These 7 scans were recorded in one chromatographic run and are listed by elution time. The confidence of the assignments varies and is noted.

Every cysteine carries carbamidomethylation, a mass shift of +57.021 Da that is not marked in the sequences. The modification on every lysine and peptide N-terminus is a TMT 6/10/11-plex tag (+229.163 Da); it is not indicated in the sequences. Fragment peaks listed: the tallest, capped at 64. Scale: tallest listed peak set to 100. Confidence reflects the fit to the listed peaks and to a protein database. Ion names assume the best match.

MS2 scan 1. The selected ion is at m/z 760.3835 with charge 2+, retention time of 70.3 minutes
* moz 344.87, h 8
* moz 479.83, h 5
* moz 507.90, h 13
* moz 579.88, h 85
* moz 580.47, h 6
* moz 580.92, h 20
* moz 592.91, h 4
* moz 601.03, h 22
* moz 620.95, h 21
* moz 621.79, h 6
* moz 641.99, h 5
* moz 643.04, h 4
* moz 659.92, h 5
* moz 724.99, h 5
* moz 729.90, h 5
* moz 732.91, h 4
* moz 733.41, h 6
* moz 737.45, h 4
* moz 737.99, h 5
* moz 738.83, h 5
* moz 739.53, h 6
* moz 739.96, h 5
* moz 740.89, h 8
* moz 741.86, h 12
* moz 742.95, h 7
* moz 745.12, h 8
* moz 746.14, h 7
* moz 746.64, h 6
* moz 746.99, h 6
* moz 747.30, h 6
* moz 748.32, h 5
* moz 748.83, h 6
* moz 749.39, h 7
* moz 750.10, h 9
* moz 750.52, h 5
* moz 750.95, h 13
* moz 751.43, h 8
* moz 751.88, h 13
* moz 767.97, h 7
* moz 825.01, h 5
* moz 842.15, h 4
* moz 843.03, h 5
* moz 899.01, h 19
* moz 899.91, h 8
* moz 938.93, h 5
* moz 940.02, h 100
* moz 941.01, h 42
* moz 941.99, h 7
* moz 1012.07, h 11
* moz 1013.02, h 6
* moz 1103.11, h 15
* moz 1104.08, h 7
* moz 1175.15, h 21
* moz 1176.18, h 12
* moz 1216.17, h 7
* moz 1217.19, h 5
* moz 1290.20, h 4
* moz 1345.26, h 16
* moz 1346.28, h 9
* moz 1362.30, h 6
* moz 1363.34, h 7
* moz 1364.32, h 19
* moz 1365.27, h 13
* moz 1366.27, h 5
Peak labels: 344.87 = b1 | 479.83 = a2 | 507.90 = b2 | 579.88 = y4 | 592.91 = a3 | 620.95 = b3 | 621.79 = b3 13C | 739.96 = a4 | 750.10 = b4-H2O | 750.95 = precursor-H2O++ | 767.97 = b4 | 825.01 = b5 | 899.01 = y7 | 899.91 = y7 13C | 940.02 = b6 | 941.01 = b6 13C | 1012.07 = y8 | 1013.02 = y8 13C | 1103.11 = b7 | 1104.08 = b7 13C | 1175.15 = y9 | 1176.18 = y9 13C | 1216.17 = b8 | 1217.19 = b8 13C | 1345.26 = b9 | 1346.28 = b9 13C
Ranked matches:
#1 DYIFGN[Deamidated]YIER: almost certain
Modified residues: deamidation on N6 | Chemical formula: C68[13C]4H103N14[15N]O21 | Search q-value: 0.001 | Protein: Inter-alpha-trypsin inhibitor heavy chain H3 (ITIH3, Q06033) | Stretches of unproven order: none

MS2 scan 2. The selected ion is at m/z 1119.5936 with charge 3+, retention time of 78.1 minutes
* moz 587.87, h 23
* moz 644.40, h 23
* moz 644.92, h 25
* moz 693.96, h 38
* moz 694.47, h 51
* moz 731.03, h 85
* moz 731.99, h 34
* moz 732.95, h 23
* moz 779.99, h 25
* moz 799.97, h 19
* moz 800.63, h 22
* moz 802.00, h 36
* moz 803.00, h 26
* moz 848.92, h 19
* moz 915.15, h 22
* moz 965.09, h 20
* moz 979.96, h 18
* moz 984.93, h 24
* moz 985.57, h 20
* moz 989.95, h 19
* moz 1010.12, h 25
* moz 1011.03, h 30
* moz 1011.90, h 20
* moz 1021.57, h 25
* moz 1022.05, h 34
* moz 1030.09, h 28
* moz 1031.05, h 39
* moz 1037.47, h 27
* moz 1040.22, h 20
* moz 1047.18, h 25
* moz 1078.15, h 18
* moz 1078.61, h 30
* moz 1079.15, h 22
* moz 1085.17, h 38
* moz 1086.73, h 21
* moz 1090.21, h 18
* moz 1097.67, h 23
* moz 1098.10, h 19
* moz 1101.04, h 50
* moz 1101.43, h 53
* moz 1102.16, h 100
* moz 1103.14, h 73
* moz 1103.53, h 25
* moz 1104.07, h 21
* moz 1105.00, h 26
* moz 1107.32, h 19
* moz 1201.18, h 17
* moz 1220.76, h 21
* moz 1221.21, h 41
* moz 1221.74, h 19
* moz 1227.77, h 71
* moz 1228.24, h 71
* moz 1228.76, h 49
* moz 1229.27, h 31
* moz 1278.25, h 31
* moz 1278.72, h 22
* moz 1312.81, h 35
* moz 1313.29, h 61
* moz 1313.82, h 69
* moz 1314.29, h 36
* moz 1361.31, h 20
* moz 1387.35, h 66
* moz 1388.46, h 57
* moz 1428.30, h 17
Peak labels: 731.03 = y4 | 731.99 = y4 13C | 802.00 = y5 | 915.15 = y6 | 984.93 = y16++ | 1022.05 = b14++ | 1030.09 = y7 | 1078.61 = b15++ | 1101.43 = y8 | 1221.21 = b18++ | 1228.24 = y20++ | 1312.81 = b20++ | 1313.29 = y10 | 1361.31 = b21++ | 1387.35 = b8 | 1388.46 = b8 13C | 1428.30 = y11
Ranked matches:
#1 KGEQCNIVPDNVDDIVADLAPEEK via the M+1 peak: almost certain
Modified residues: only the fixed ones | Chemical formula: C136[13C]12H242N33[15N]3O49S | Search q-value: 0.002 | Protein: Spondin-1 (SPON1, Q9HCB6) | Stretches of unproven order: K1-Q4, C5-V8, P9-D13, E22-K24

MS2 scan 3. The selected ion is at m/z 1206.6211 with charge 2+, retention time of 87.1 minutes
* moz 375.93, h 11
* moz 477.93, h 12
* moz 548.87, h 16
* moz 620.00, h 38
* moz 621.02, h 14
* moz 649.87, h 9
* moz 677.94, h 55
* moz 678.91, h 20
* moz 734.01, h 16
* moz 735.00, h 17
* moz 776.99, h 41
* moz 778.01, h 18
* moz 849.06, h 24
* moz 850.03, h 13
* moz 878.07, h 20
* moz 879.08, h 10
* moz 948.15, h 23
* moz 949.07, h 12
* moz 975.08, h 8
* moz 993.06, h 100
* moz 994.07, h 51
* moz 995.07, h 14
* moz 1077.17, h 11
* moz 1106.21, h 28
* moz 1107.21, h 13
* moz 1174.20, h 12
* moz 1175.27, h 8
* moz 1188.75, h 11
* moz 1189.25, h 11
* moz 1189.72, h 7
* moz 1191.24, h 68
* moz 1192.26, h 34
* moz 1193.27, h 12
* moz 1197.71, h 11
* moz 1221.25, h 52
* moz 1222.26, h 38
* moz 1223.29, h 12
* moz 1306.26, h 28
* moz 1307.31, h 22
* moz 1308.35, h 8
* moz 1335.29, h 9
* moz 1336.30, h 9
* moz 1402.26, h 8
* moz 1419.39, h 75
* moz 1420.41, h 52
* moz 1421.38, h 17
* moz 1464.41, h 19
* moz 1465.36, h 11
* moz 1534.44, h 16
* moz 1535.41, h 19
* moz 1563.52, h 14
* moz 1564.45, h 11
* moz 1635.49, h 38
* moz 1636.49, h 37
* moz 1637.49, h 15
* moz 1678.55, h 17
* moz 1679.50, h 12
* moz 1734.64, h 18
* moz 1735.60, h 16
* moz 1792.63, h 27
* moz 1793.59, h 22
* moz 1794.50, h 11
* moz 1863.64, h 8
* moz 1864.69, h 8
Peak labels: 375.93 = y1 | 477.93 = b2 | 548.87 = b3 | 620.00 = y3 | 621.02 = y3 13C | 677.94 = b4 | 678.91 = b4 13C | 735.00 = y4 | 776.99 = b5 | 778.01 = b5 13C | 849.06 = y5 | 850.03 = y5 13C | 878.07 = b6 | 879.08 = b6 13C | 948.15 = y6 | 949.07 = y6 13C | 975.08 = b7-H2O | 993.06 = b7 | 994.07 = b7 13C | 1077.17 = y7 | 1106.21 = b8 | 1107.21 = b8 13C | 1174.20 = y8-NH3 | 1175.27 = y8-NH3 13C | 1191.24 = y8 | 1192.26 = y8 13C | 1221.25 = b9 | 1222.26 = b9 13C | 1306.26 = y9 | 1307.31 = y9 13C | 1335.29 = b10 | 1336.30 = b10 13C | 1402.26 = y10-NH3 | 1419.39 = y10 | 1420.41 = y10 13C | 1464.41 = b11 | 1465.36 = b11 13C | 1534.44 = y11 | 1535.41 = a12 | 1563.52 = b12 | 1564.45 = b12 13C | 1635.49 = y12 | 1636.49 = y12 13C | 1734.64 = y13 | 1735.60 = y13 13C | 1863.64 = y14 | 1864.69 = y14 13C
Ranked matches:
#1 TFAEVTDLDNEVNN[Deamidated]MLK: about even
#2 TFAEVTDLDNEVN[Deamidated]NMLK: about even
Positional isomers that this scan does not fully resolve.
Protein: Laminin subunit gamma-1 (LAMC1, P11047)

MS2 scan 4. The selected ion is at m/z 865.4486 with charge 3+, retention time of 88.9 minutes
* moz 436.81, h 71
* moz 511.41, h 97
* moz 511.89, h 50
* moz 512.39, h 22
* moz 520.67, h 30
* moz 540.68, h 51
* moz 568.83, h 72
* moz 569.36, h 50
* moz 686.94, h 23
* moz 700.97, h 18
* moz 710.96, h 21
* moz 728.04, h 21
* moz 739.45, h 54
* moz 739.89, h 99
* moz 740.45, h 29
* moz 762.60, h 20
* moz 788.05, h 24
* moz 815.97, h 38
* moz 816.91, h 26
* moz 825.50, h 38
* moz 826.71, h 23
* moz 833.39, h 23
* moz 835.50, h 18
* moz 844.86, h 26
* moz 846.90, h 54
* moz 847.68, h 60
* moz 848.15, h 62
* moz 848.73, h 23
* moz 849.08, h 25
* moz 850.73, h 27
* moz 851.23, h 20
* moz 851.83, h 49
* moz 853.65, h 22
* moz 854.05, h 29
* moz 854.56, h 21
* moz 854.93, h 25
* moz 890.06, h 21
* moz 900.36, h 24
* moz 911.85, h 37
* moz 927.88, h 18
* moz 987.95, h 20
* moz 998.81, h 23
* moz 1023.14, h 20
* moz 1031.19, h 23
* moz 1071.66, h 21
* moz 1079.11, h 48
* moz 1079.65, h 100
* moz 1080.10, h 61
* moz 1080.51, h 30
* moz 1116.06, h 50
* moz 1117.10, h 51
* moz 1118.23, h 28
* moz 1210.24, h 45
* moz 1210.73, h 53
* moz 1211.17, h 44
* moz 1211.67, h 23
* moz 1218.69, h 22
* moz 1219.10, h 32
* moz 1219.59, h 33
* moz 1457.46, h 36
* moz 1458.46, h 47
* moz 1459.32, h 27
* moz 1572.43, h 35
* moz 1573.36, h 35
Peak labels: nothing assigned
Ranked matches: no peptide assigned

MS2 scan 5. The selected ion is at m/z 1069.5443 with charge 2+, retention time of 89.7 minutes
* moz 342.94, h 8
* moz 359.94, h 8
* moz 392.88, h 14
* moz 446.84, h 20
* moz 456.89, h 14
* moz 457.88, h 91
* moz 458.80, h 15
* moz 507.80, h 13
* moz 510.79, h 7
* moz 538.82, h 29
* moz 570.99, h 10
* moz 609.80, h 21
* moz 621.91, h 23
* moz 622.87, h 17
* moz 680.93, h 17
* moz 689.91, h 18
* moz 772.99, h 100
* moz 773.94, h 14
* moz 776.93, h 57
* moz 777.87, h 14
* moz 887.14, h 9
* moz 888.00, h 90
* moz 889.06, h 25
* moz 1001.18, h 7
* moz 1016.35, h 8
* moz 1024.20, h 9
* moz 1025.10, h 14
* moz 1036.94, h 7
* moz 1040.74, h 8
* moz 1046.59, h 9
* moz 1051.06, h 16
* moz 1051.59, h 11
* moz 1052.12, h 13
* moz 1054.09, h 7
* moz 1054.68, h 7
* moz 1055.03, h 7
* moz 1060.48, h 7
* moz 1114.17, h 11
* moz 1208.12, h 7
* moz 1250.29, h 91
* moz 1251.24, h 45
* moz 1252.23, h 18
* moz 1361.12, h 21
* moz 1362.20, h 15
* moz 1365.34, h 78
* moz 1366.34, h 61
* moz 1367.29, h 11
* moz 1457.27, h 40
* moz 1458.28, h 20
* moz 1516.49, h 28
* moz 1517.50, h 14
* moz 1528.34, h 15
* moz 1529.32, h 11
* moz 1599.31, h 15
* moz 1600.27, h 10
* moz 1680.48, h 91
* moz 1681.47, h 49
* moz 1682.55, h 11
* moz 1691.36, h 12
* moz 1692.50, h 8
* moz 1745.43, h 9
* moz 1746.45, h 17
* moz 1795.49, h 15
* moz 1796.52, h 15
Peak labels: 342.94 = b1 | 392.88 = y3 | 457.88 = b2 | 458.80 = b2 13C | 507.80 = y4 | 570.99 = b3 | 621.91 = y5 | 772.99 = b5 | 773.94 = b5 13C | 888.00 = b6 | 889.06 = b6 13C | 1001.18 = b7 | 1024.20 = y9 | 1060.48 = precursor-H2O++ | 1114.17 = b8 | 1250.29 = y11 | 1251.24 = y11 13C | 1365.34 = y12 | 1366.34 = y12 13C | 1516.49 = b12 | 1517.50 = b12 13C | 1680.48 = y15 | 1681.47 = y15 13C | 1745.43 = b14 | 1795.49 = y16 | 1796.52 = y16 13C
Ranked matches:
#1 IDLSN[Deamidated]N[Deamidated]LISSIDNDAFR: highly likely
Modified residues: deamidation on N5 and deamidation on N6 | Chemical formula: C89[13C]4H149N22[15N]O34 | Protein: Opticin (OPTC, Q9UBM4) | Stretches of unproven order: S4-N5, S9-D12, A15-R17

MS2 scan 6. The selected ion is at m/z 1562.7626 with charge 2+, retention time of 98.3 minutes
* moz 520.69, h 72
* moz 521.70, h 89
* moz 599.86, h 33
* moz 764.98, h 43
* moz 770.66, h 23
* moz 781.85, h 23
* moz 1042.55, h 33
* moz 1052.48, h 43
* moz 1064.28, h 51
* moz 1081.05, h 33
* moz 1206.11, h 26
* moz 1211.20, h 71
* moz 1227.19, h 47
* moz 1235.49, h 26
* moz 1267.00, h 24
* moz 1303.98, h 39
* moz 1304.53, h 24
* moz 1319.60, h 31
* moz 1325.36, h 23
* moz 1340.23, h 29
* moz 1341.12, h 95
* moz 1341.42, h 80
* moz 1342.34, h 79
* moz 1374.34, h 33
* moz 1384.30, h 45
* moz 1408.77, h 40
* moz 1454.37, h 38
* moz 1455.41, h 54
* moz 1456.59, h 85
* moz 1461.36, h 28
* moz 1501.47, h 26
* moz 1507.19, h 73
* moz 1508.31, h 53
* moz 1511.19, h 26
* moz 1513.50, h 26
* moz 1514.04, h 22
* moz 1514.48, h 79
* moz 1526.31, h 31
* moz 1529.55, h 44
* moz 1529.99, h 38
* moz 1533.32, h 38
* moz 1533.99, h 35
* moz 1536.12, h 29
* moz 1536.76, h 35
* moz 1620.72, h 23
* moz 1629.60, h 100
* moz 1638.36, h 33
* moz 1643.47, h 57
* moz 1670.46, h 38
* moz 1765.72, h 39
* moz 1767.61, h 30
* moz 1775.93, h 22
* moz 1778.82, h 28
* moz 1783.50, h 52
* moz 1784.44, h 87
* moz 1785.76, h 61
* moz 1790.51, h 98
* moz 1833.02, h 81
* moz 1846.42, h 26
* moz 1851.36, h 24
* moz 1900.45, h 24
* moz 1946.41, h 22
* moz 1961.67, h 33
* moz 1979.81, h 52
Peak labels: 599.86 = b3 | 764.98 = y6 | 1042.55 = b7 | 1206.11 = y22++ | 1211.20 = y10 | 1340.23 = y11 | 1341.42 = b10 | 1342.34 = b10 13C | 1454.37 = b11 | 1455.41 = y12 | 1670.46 = y15 | 1783.50 = y16
Ranked matches:
#1 LQELESLIAN[Deamidated]LGTGDEMVTDQAFEDR: about even
#2 LQELESLIANLGTGDEMVTDQ[Deamidated]AFEDR: less likely
Positional isomers that this scan does not fully resolve.

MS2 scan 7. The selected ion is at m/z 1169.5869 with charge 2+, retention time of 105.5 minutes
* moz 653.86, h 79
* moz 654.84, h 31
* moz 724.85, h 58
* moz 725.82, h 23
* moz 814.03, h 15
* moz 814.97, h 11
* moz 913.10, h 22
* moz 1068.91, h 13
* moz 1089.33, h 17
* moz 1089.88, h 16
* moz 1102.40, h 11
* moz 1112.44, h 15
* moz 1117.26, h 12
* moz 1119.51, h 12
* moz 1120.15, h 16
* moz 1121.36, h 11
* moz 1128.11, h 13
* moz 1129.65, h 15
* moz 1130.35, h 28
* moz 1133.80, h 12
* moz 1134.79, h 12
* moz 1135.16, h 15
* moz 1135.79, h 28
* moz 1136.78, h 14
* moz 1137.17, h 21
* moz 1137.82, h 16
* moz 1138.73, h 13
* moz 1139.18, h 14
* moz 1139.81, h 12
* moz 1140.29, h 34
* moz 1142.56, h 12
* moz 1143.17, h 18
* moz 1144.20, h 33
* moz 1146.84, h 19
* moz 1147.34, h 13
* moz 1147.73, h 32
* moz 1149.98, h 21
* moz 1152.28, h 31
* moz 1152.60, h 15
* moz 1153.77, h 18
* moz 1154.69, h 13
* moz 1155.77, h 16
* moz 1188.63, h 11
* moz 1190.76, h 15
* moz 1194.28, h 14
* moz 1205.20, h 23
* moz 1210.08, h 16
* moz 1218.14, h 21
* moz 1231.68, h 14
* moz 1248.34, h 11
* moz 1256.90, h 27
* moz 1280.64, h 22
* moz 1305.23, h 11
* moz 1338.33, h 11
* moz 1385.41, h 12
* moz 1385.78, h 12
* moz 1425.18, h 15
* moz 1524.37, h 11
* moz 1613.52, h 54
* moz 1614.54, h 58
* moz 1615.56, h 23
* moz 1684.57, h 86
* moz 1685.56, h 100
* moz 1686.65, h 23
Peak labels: nothing assigned
Ranked matches: no reliable match

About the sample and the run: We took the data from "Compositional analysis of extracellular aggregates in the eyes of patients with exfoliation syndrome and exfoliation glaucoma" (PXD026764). The biological material was derived from Homo sapiens. Lens capsule and aqueous humor from cataract surgery patients with exfoliation syndrome or exfoliation glaucoma were compared with cataract controls using TMT proteomics. The aim was to define the composition of exfoliation material and find biomarkers. Capsules decellularized, lysed in SDS, S-trap trypsin digestion, TMT 11-plex labeling, pH 9 reversed-phase step elution by ACN percentage, then low-pH C18 nanoLC on Orbitrap Fusion with MS3 reporter detection. The sample: material: lens capsule; fraction: 21% acetonitrile elution step. The proteins underwent trypsin digestion. Instrument: Orbitrap Fusion; fragmentation: CID. Fragment masses are of low resolution, good to about 0.5 m/z.